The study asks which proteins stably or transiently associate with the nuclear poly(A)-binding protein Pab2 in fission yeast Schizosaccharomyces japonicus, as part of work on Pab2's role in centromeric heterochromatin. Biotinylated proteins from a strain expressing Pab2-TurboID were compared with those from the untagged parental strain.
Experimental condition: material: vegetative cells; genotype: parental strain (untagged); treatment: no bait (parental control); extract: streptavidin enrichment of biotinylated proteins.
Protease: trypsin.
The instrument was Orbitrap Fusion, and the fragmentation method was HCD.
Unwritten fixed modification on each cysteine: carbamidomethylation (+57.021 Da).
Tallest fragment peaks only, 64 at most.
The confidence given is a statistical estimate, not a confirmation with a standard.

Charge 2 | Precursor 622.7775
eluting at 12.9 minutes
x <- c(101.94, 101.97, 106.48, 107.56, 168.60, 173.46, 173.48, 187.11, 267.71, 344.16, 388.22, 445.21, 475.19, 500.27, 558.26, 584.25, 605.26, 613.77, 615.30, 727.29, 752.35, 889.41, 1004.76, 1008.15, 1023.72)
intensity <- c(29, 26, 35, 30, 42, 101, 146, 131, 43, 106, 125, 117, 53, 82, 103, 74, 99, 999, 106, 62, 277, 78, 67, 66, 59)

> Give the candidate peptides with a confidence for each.
EPEHHDRPPM
Match probability: 0.99

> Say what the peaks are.
613.77: prec-H2O²⁺ | 752.35: y6 | 445.21: y7²⁺ | 344.16: y3 | 615.30: y5 | 558.26: y9²⁺ | 500.27: y4 | 889.41: y7 | 727.29: b6-H2O